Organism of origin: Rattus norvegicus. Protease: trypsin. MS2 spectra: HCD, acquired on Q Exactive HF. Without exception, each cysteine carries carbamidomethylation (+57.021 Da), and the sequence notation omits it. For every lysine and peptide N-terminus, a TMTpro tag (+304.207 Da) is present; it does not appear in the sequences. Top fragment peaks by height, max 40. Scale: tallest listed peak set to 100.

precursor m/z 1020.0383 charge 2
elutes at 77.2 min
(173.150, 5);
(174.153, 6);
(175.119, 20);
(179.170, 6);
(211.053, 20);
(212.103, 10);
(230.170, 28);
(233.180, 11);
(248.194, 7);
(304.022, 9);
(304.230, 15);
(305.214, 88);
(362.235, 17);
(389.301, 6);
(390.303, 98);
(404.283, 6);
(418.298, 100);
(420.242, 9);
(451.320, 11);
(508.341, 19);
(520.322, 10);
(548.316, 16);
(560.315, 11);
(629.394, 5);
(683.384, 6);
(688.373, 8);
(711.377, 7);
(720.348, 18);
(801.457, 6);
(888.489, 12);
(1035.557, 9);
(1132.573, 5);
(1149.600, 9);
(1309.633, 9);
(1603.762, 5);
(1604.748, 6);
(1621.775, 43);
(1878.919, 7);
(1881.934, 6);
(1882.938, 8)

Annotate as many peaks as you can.
175.119 is y1+; 212.103 is internal PN; 305.214 is cleaved tag; 390.303 is a1+; 418.298 is b1+; 560.315 is y5+; 629.394 is b3+; 688.373 is y6+; 801.457 is y7+; 888.489 is y8+; 1035.557 is y9+; 1132.573 is y10-NH3+; 1149.600 is y10+; 1309.633 is y11+; 1603.762 is y14-H2O+; 1604.748 is y14-NH3+; 1621.775 is y14+

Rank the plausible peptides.
LPNTCNFSIQGSQLR, confident, 99%

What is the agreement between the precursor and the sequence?
The theoretical value, m/z 1020.0368, yields a relative error of +1.5 ppm.